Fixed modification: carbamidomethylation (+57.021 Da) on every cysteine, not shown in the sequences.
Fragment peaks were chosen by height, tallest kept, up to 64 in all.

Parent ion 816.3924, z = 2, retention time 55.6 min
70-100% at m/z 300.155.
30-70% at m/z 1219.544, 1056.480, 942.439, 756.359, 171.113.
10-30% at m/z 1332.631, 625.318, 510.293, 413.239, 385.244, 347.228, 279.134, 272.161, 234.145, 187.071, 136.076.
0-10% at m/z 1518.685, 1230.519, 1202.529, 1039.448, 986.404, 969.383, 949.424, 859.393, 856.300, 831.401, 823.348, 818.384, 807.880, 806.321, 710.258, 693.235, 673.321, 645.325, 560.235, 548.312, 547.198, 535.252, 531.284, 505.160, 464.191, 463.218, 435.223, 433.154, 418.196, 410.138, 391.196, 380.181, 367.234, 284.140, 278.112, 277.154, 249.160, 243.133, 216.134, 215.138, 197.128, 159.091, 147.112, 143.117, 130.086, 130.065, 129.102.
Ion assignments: 147.11 (y1+ +K) | 234.15 (y2+ +S) | 347.23 (y3+ +L) | 510.29 (y4+ +Y) | 625.32 (y5+ +D) | 756.36 (y6+ +M) | 942.44 (y7+ +W) | 1056.48 (y8+ +N) | 1219.54 (y9+ +Y) | 1332.63 (y10+ +I) | 1518.69 (y12+ +GE) | 171.11 (b2+ +LG) | 300.16 (b3+ +E) | 413.24 (b4+ +I) | 129.10 (y1-H2O+) | 130.09 (y1-NH3+) | 216.13 (y2-H2O+) | 1039.45 (y8-NH3+) | 673.32 (b6-NH3+) | 859.39 (b7-NH3+) | 143.12 (a2+) | 272.16 (a3+) | 385.24 (a4+) | 807.88 (prec-NH3++) | 187.07 (internal GE) | 215.14 (internal EI-CO) | 243.13 (internal EI) | 249.16 (internal IY-CO) | 277.15 (internal IY) | 278.11 (internal YN) | 391.20 (internal IYN) | 410.14 (internal MDY) | 433.15 (internal WMD) | 463.22 (internal GEIY) | 464.19 (internal YNW) | 547.20 (internal NWMD) | 136.08 (Imm-Y) | 159.09 (Imm-W)
Sequence: LGEIYNWMDYLSK (prob. 0.99)
Molecular formula: C76H110N16O22S
Backbone bonds with an ion: 12 of 12
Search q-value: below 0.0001

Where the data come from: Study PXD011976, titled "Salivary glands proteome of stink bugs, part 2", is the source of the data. Sample species: Nezara viridula. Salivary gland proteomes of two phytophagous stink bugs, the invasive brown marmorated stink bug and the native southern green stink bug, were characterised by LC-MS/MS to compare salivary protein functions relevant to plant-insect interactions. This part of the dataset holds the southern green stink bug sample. Sample details: material: salivary glands; sex and stage: mature female; extract: soluble protein extract, trypsin digest. Cleavage enzyme: trypsin. Spectra were acquired on Q Exactive Plus.